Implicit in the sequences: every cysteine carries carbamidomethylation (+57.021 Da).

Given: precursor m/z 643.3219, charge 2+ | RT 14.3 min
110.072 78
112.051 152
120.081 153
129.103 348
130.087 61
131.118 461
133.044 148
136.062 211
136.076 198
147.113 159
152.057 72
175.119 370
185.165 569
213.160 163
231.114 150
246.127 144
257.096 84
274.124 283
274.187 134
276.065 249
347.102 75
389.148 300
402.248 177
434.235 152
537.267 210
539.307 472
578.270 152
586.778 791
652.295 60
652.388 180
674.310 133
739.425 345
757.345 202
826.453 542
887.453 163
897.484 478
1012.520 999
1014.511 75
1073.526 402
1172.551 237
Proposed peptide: ICDASSLHQVR, probability 99%
Chemical formula: C52H88N18O18S
Mass error: +3.7 ppm
Matched intensity: 60%
Bonds covered: 10 of 10
Neutral mass: 1284.629 Da
Order not fixed by the main ion series: none
Assigned peaks: 1012.520 [y9]; 586.778 [y10 2+]; 826.453 [y7]; 897.484 [y8]; 539.307 [y4]; 175.119 [y1]; 739.425 [y6]; 389.148 [b3]; 274.124 [b2]; 276.065 [CD internal]; 1172.551 [y10]; 652.388 [y5]; 402.248 [y3]; 578.270 [y10-NH3 2+]; 133.044 [immonium C(cam)]; 246.127 [a2]; 274.187 [y2]; 110.072 [immonium H]; 347.102 [CDA internal]

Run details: Species of origin: Homo sapiens. Experimental condition: run type: fraction series; strain: Hep3B; material: cells; health: hepatocellular carcinoma; method: Q Exactive, data-dependent LC-MS/MS; fraction: fraction 2. The data were collected using HCD fragmentation.